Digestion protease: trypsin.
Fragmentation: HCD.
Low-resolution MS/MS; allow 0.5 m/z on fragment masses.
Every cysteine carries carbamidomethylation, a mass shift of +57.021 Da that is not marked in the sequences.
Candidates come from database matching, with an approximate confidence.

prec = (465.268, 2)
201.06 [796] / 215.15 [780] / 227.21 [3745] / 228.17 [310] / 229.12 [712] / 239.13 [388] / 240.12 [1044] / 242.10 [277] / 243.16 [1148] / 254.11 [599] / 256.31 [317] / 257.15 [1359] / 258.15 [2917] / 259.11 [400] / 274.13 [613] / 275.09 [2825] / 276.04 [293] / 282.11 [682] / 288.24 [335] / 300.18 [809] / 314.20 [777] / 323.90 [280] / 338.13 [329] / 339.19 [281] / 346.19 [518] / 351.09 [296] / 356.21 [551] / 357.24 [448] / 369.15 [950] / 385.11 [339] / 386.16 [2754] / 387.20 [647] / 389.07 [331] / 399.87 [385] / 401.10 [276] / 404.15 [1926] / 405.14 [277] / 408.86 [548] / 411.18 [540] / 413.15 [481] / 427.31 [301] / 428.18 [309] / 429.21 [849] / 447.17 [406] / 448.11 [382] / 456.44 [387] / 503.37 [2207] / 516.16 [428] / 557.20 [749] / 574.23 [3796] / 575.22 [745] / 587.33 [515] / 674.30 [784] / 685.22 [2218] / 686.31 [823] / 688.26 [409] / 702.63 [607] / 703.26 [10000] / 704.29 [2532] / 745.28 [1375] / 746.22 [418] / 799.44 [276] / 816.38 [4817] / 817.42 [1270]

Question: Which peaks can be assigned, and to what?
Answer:
- 227.21: b2
- 243.16: y4-18^2
- 257.15: y2-18
- 258.15: y2-17
- 275.09: y2
- 338.13: b3-18
- 356.21: b3
- 386.16: y3-18
- 404.15: y3
- 405.14: y3 isotope
- 427.31: b4
- 503.37: y4
- 557.20: y5-17
- 574.23: y5
- 575.22: y5 isotope
- 685.22: y6-18
- 703.26: y6
- 704.29: y6 isotope
- 816.38: y7
- 817.42: y7 isotope

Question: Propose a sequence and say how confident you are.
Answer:
#1 ILEAVEQK (0.99)

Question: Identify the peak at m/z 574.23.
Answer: Assignment for m/z 574.23: y5, i.e. the last 5 residues (AVEQK), charge 1+.